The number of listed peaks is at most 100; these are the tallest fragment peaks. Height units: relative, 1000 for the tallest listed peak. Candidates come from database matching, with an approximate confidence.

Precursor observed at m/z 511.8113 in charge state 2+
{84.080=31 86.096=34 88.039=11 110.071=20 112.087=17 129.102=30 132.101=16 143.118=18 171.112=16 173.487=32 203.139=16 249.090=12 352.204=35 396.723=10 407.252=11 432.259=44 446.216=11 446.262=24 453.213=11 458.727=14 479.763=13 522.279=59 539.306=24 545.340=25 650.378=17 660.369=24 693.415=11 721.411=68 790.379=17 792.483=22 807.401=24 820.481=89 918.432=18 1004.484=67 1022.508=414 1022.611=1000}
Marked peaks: 132.101 = y1 +L; 203.139 = y2 +A; 407.252 = b3 +RIH; 522.279 = b4 +D; 650.378 = b5 +K; 721.411 = b6 +A; 820.481 = b7 +V; 446.262 = b8(2+) +A; 352.204 = b6-H2O(2+); 693.415 = a6; 792.483 = a7; 1022.611 = precursor; 84.080 = K-NH3 immonium; 86.096 = L/I immonium; 88.039 = D immonium; 110.071 = H immonium; 112.087 = R-NH3 immonium
Possible identities: {"RIHDKAVAL": "almost certain"}
Formula: C45H79N15O12 | Calculated mass: 1021.6033 Da | Precursor error: +4.7 ppm | Matched intensity: 64% | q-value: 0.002 | Source protein: Myomegalin (PDE4DIP, Q5VU43) | Residues: 480-488 | Order not shown by the fragments: R1-H3

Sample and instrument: The sample was obtained from Homo sapiens. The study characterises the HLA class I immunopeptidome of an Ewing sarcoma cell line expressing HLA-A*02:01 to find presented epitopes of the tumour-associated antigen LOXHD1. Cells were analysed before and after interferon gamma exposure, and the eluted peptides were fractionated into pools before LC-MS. The sample: run type: fraction series; strain: SK-N-MC expressing HLA-A*02:01; material: cells; health: Ewing sarcoma; treatment: untreated; extract: HLA class I peptides (bb7.2 immunoprecipitation); fraction: 5. The peptides went into the measurement without being digested by a protease. MS instrument: Orbitrap Fusion.